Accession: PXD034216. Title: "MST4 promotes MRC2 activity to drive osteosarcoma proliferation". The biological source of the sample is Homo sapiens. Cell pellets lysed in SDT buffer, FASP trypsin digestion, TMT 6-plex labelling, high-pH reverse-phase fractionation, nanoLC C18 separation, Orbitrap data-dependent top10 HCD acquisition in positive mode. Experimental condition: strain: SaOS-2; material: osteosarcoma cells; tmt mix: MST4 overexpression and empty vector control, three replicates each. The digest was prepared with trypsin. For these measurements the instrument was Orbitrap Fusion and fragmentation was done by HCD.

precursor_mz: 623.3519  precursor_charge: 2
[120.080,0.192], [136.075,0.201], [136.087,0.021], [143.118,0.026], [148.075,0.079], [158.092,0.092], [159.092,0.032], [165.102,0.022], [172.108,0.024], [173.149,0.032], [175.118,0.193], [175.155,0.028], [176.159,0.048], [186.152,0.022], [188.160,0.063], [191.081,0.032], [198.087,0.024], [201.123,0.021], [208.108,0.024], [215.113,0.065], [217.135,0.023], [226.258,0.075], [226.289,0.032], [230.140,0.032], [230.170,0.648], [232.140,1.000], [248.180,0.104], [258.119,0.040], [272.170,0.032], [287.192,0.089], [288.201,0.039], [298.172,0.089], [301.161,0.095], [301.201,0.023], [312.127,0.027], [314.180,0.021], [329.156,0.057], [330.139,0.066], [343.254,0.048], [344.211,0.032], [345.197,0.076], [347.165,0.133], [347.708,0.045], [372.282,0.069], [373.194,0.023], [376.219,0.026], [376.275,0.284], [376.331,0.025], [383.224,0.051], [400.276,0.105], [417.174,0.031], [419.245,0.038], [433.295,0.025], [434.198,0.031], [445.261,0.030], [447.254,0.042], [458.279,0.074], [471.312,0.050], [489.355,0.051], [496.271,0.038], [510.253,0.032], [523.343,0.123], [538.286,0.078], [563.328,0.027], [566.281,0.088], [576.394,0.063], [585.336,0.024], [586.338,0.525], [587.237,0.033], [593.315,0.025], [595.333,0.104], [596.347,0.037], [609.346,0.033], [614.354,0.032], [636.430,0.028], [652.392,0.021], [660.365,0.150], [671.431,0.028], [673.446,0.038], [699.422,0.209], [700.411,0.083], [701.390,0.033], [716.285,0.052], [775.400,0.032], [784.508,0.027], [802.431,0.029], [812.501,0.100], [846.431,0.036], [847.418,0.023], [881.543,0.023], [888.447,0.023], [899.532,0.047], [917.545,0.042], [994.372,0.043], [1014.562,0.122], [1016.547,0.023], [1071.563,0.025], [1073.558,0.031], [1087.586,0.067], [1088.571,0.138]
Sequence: [TMT6plex]-GIADLLSN[Deamidated]GR (almost certain)
Modified residues: a TMT 6/10/11-plex tag on the N-terminus and deamidation on N8; Molecular formula: C50[13C]4H93N14[15N]O18; Mass error: -2.8 ppm; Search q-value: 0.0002; From protein: DNA topoisomerase 3-alpha (TOP3A, Q13472); Location: 48-57; Stretches of unproven order: none
Identified fragments: y1-NH3 (158.092), y1 (175.118), internal LS (201.123), y2-NH3 (215.113), intact tag (230.170), y2 (232.140), b1 (287.192), y3-H2O (329.156), y3-NH3 (330.139), y3 (347.165), a2 (372.282), b2 (400.276), y4-NH3 (417.174), y4 (434.198), b3 (471.312), b4 (586.338), prec-H2O++ (614.354), y6 (660.365), a5 (671.431), b5 (699.422), y7 (775.400), a6 (784.508), b6 (812.501), y8 (846.431), b7 (899.532), b8 (1014.562)